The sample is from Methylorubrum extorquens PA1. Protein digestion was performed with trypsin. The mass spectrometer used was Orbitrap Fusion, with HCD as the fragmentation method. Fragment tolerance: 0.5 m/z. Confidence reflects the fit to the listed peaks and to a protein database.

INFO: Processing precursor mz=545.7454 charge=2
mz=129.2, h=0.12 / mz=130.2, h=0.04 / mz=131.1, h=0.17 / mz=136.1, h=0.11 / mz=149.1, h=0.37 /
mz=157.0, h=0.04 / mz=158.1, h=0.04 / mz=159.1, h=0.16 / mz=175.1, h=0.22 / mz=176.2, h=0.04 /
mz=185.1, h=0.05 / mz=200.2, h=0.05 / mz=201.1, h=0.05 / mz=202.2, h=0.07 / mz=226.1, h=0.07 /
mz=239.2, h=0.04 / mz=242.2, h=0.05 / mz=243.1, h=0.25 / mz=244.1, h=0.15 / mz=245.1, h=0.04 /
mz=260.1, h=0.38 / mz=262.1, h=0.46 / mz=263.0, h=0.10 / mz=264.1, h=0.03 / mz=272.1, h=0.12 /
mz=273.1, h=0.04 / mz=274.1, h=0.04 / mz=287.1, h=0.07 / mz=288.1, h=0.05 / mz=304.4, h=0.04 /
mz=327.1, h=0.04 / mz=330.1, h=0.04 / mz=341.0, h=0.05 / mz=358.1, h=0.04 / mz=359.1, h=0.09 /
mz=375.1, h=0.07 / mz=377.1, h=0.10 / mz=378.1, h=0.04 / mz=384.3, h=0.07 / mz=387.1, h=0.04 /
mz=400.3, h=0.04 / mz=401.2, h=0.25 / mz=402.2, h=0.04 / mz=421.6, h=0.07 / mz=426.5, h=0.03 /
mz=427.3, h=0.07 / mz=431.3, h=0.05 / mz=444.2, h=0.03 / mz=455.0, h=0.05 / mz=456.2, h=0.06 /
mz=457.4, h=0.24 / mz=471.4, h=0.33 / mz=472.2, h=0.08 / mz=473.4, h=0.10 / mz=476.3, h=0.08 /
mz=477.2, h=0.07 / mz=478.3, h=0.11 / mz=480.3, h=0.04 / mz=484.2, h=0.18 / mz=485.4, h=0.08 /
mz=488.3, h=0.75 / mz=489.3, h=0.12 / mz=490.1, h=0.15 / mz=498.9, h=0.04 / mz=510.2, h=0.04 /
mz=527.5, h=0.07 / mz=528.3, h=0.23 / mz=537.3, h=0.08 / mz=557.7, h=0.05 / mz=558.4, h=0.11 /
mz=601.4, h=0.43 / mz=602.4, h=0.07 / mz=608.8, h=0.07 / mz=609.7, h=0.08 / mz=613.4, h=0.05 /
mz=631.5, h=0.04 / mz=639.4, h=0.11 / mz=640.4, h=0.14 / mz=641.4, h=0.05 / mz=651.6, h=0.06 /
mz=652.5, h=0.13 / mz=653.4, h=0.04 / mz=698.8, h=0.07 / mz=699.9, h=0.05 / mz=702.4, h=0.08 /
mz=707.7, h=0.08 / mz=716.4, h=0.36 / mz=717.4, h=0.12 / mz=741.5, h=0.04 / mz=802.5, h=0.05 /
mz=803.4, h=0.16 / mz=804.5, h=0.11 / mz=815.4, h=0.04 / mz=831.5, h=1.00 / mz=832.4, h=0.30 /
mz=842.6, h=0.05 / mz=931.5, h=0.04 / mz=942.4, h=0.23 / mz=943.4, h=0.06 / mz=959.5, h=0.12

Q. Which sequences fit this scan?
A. MQDDISPER
ID confidence: confident

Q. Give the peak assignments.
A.
175.1 → y1+
243.1 → b2-NH3+
260.1 → b2+
287.1 → y2-NH3+
358.1 → b3-NH3+
375.1 → b3+
401.2 → y3+
402.2 → y3+ isotope
471.4 → y8-H2O++
488.3 → y4+
489.3 → y4+ isotope
490.1 → b4+
601.4 → y5+
602.4 → y5+ isotope
716.4 → y6+
717.4 → y6+ isotope
831.5 → y7+
832.4 → y7+ isotope
942.4 → y8-NH3+
943.4 → y8-NH3+ isotope
959.5 → y8+

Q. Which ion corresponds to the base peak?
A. m/z 831.5: y7+, the last 7 residues (DDISPER), charge 1+.